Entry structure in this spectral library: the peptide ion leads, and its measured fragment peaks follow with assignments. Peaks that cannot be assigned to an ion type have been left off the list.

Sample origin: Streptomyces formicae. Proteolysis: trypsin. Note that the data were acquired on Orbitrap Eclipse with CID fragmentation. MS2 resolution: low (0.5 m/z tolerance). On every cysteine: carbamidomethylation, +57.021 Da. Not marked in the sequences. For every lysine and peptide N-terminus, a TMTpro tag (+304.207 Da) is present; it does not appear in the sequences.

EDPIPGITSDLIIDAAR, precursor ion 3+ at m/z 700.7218
432.20 149 y4
545.25 154 y5
564.38 81 b8^2
594.28 146 y11^2
658.40 106 y6
665.33 155 b10^2
671.39 999 y13^2
721.80 70 b11^2
759.44 971 b4
760.30 128 b4+i
771.51 79 y7
778.38 224 b12^2
828.42 69 a5
834.97 178 b13^2
886.40 75 y8
913.48 263 b6
927.92 60 b15^2
963.47 71 b16^2
973.55 108 y9
Estimated confidence: 0.99

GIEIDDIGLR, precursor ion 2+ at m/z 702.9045
362.21 31 b1
458.26 924 y4
459.23 84 y4+i
475.29 67 b2
573.37 475 y5
574.35 39 y5+i
604.29 144 b3
688.36 74 y6
693.87 335 parent-H2O^2
717.46 45 b4
801.51 94 y7
832.48 396 b5
833.44 52 b5+i
912.40 29 y8-H2O
930.48 61 y8
947.46 999 b6
948.49 110 b6+i
1060.59 82 b7
1117.59 48 b8
1230.66 80 b9
Estimated confidence: 0.99

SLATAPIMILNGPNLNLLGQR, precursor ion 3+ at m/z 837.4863
360.21 420 y3
473.32 265 y4
512.81 138 y9^2
586.38 212 y5
658.45 620 b10^2
700.44 468 y6
701.41 103 y6+i
743.98 999 b12^2
748.47 588 b5
749.53 122 b5+i
777.06 212 y14^2
813.57 97 y7
906.05 478 b15^2
958.59 225 b7
1019.62 505 b17^2
1024.61 691 y9
1025.61 210 y9+i
1076.12 277 b18^2
1081.65 832 y10
1082.69 354 y10+i
1089.64 262 b8
1090.66 104 b8+i
1178.61 301 y11-NH3
1179.67 109 y11-NH3+i
1195.72 568 y11
1196.66 202 y11+i
1202.74 262 b9
1291.75 141 y12-NH3
1308.77 105 y12
1315.80 206 b10
Estimated confidence: 0.99

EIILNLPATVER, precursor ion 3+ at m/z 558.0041
336.77 311 y6^2
387.24 148 b4^2
393.17 40 y7^2
403.26 22 y3
444.22 302 b5^2
450.22 31 y8^2
500.84 868 b6^2
504.18 36 y4
506.84 80 y9^2
547.43 34 b2
575.30 48 y5
576.27 21 y5+i
660.43 205 b3
661.34 53 b3+i
672.38 999 y6
673.32 197 y6+i
773.49 63 b4
774.35 18 b4+i
785.40 39 y7
887.50 203 b5
888.57 52 b5+i
899.53 80 y8
900.46 26 y8+i
1000.57 131 b6
1001.67 45 b6+i
Estimated confidence: 0.99

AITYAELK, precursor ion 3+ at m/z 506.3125
347.20 52 y3^2
377.19 48 b4^2
382.69 28 y4^2
412.73 274 b5^2
451.32 999 y1
477.24 672 b6^2
533.77 712 b7^2
564.41 236 y2
565.39 32 y2+i
590.38 39 b3
591.35 12 b3+i
693.48 65 y3
694.48 17 y3+i
753.45 91 b4
754.41 14 b4+i
824.44 49 b5
825.43 17 b5+i
953.53 186 b6
954.49 62 b6+i
Estimated confidence: 0.99

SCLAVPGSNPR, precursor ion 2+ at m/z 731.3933
255.14 68 y2-NH3
272.09 69 y2
392.17 113 b1
552.23 128 b2
610.29 137 y6-NH3
627.31 999 y6
665.32 285 b3
709.22 76 y7-NH3
726.41 108 y7
736.39 248 b4
797.43 144 y8
835.47 973 b5
910.52 90 y9
1070.50 93 y10
Estimated confidence: 0.99